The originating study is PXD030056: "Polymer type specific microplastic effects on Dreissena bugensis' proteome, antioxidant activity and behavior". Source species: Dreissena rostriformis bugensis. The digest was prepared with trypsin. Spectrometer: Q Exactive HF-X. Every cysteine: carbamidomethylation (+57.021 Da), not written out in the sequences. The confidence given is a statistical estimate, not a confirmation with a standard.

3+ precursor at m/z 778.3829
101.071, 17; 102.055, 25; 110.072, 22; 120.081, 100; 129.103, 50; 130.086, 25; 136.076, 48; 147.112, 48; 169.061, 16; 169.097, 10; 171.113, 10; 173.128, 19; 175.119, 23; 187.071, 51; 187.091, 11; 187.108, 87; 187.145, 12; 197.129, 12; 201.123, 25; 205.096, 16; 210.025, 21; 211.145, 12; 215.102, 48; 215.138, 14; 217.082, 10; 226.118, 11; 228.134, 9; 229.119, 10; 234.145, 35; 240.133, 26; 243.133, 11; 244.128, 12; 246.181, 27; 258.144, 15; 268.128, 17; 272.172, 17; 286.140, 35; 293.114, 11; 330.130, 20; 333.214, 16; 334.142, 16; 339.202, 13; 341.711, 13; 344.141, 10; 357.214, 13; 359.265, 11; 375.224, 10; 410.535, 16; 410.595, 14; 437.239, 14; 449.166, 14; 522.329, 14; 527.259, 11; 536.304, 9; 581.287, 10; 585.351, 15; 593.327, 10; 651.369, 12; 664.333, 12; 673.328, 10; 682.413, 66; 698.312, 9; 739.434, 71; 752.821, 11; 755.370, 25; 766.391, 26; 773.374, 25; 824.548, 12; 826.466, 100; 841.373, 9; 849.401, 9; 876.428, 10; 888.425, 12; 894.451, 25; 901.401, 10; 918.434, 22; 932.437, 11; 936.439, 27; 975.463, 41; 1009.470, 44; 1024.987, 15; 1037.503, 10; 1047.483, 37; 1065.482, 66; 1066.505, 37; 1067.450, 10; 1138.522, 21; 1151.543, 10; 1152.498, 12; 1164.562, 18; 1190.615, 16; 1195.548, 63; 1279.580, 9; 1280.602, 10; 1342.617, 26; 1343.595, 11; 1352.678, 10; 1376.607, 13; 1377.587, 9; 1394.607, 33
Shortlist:
1. ESATRLDYEVDDLSGPPLEVK 0.90
Chemical formula: C101H161N25O38
Precursor mass error: -7.1 ppm
Cleavages seen: 13 of 20
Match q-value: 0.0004
Source protein: Replication protein A C-terminal domain-containing protein (DPMN_064108, A0A9D4HKS6)
Protein positions: 77-97
Residues the ladder does not order: E1-S2, A3-D7, P16-L18
Labelled peaks:
mz,ion
102.055,a1
129.103,y1-H2O
130.086,y1-NH3
136.076,imm(Y)
147.112,y1
217.082,b2
240.133,int. LSG-H2O
246.181,y2
258.144,int. LSG
330.130,int. VDD
341.711,y6²⁺
357.214,y3-H2O
375.224,y3
437.239,int. PPLE
527.259,b5-H2O
536.304,int. PPLEV
682.413,y6
739.434,y7
755.370,b7-H2O
773.374,b7
826.466,y8
918.434,b8-H2O
936.439,b8
1047.483,b9-H2O
1065.482,b9
1164.562,b10
1279.580,b11
1376.607,b12-H2O
1377.587,b12-NH3
1394.607,b12